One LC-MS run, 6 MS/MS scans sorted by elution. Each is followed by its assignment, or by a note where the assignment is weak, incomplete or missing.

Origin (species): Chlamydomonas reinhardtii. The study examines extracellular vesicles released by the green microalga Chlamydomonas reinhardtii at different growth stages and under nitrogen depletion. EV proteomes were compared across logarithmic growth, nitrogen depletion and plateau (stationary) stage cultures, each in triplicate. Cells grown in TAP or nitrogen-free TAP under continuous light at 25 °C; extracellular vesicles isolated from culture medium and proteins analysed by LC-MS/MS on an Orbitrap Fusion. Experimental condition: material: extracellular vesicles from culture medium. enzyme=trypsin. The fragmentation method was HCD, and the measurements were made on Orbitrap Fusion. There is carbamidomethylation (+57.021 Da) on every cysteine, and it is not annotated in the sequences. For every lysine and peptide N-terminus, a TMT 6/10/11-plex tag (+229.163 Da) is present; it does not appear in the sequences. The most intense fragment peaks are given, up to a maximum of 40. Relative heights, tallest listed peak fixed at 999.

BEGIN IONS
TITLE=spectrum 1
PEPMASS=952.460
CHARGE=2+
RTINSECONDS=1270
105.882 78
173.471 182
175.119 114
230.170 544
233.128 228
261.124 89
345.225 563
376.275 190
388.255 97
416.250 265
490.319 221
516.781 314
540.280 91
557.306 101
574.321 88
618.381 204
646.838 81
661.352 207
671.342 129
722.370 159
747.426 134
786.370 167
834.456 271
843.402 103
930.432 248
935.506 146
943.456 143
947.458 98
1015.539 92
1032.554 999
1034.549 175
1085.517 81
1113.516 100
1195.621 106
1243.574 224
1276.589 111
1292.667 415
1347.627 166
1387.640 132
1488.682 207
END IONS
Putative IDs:
  WTGSPSN(-nh3)GNYAPDLGR (35%)
  WTGSPSNGN(-nh3)YAPDLGR (35%)
Positional isomers that this scan does not fully resolve.
Observed mass: 1902.905 Da
Annotation under the best match:
- y1, 175.119
- cleaved tag, 230.170
- y3, 345.225
- a1, 388.255
- b1, 416.250
- y5-NH3, 540.280
- y5, 557.306
- b3, 574.321
- b4, 661.352
- precursor-H2O++, 943.456
- b9, 1113.516
- y12, 1243.574
- b10, 1276.589
- b11, 1347.627
- y14, 1387.640
- y15, 1488.682

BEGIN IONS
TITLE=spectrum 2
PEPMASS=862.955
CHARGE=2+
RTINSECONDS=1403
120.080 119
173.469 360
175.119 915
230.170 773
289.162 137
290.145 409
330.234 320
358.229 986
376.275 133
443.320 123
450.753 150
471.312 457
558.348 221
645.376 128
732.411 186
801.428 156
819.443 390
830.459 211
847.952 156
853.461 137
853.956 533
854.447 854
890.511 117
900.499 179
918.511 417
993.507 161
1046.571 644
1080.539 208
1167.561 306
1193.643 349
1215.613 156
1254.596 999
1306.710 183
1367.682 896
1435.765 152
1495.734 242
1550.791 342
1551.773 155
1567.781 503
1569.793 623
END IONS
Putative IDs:
  QISSSSVQFLQ(deam)DR (99%)
Modifications: deamidation on Q11; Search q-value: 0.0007; Protein's organism: Chlamydomonas reinhardtii; Observed mass: 1723.895 Da
Annotation:
- imm. F, 120.080
- y1, 175.119
- cleaved tag, 230.170
- y2, 290.145
- a1, 330.234
- b1, 358.229
- a2, 443.320
- b2, 471.312
- b3, 558.348
- b4, 645.376
- b5, 732.411
- b6-H2O, 801.428
- b6, 819.443
- precursor-H2O++, 853.956
- precursor-NH3++, 854.447
- a7, 890.511
- b7-H2O, 900.499
- b7, 918.511
- y8, 993.507
- b8, 1046.571
- y9, 1080.539
- y10, 1167.561
- b9, 1193.643
- y11, 1254.596
- b10, 1306.710
- y12, 1367.682
- b11, 1435.765
- b12, 1550.791

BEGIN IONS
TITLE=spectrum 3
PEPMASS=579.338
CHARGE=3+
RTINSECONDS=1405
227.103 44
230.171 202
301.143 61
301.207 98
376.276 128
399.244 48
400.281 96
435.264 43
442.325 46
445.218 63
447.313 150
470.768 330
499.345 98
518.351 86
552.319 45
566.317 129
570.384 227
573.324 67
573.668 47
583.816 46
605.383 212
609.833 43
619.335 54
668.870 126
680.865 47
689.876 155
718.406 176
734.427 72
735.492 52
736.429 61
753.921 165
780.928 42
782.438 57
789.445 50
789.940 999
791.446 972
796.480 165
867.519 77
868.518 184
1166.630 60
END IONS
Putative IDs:
  AVVAPEAIESAAK + a sodium ion in place of a proton (+21.982 Da) (site open) (90%)
Protein's organism: Chlamydomonas reinhardtii; Observed mass: 1734.992 Da
Annotation:
- cleaved tag, 230.171
- b1, 301.207
- y1, 376.276
- b2, 400.281
- y2, 447.313
- y7++, 470.768
- b3, 499.345
- y3, 518.351
- b4, 570.384
- precursor-NH3+++, 573.668
- y9++, 583.816
- y4, 605.383
- y10++, 619.335
- y11++, 668.870
- y12++, 718.406
- b6, 796.480
- b7, 867.519
- y9, 1166.630

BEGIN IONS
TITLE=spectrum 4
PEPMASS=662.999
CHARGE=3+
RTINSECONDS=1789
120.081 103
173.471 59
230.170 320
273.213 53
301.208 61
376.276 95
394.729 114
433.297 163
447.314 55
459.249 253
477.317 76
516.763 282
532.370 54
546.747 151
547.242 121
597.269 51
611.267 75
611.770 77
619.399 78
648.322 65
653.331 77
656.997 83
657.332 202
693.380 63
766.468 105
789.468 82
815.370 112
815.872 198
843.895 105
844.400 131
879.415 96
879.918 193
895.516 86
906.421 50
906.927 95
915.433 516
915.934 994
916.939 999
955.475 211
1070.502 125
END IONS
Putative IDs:
  AGSTFFDDEFSVGK with a sodium ion in place of a proton (+21.982 Da); the site is not settled (90%)
Protein's organism: Chlamydomonas reinhardtii; Observed mass: 1985.975 Da
Annotation:
- imm. F, 120.081
- cleaved tag, 230.170
- a1, 273.213
- b1, 301.208
- y1, 376.276
- y2, 433.297
- y7++, 516.763
- y3, 532.370
- y4, 619.399
- precursor-H2O+++, 656.997
- precursor-NH3+++, 657.332
- b5, 693.380
- y5, 766.468
- y13++, 843.895
- y13++ isotope, 844.400
- y6, 895.516
- b7, 955.475

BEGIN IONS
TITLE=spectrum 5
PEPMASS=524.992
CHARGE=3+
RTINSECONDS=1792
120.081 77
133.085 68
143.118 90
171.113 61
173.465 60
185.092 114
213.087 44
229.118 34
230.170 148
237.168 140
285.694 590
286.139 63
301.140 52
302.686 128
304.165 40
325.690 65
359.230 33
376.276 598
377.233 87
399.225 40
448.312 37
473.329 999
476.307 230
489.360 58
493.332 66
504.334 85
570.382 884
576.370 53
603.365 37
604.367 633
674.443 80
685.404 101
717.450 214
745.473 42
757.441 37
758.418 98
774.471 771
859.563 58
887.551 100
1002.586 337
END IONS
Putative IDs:
  FVQLGIDPPK picked at isotope +1 (99%)
Modifications: only the fixed ones; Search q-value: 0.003; Protein's organism: Chlamydomonas reinhardtii; Observed mass: 1571.954 Da (M+1 peak)
Annotation:
- imm. F, 120.081
- internal-LG-CO, 143.118
- internal-LG, 171.113
- internal-DP-CO, 185.092
- internal-DP, 213.087
- internal-ID, 229.118
- cleaved tag, 230.170
- y2++, 237.168
- y3++, 285.694
- internal-GID, 286.139
- y1, 376.276
- internal-LGID, 399.225
- a2, 448.312
- y2, 473.329
- b2, 476.307
- y3, 570.382
- a3, 576.370
- b3, 604.367
- y4, 685.404
- b4, 717.450
- b5-NH3, 757.441
- b5, 774.471
- a6, 859.563
- b6, 887.551
- b7, 1002.586

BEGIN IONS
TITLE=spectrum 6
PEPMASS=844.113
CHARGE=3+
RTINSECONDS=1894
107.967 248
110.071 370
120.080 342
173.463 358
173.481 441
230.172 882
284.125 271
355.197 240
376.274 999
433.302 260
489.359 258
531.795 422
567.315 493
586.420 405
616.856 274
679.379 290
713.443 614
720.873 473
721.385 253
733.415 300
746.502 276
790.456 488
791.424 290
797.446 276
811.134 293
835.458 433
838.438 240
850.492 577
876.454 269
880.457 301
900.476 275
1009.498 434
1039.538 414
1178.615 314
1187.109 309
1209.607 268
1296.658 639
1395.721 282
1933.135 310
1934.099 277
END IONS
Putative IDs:
  LLGAEHPDAVSSLEATAEAVYR picked at isotope +2 (90%)
Modifications: only the fixed ones; Protein's organism: Chlamydomonas reinhardtii; Observed mass: 2529.317 Da (M+2 peak)
Annotation:
- imm. H, 110.071
- cleaved tag, 230.172
- internal-PDA, 284.125
- b8++, 531.795
- b9++, 567.315
- b10++, 616.856
- b5, 713.443
- y8, 880.457
- y9, 1009.498
- y11, 1209.607
- y12, 1296.658
- y13, 1395.721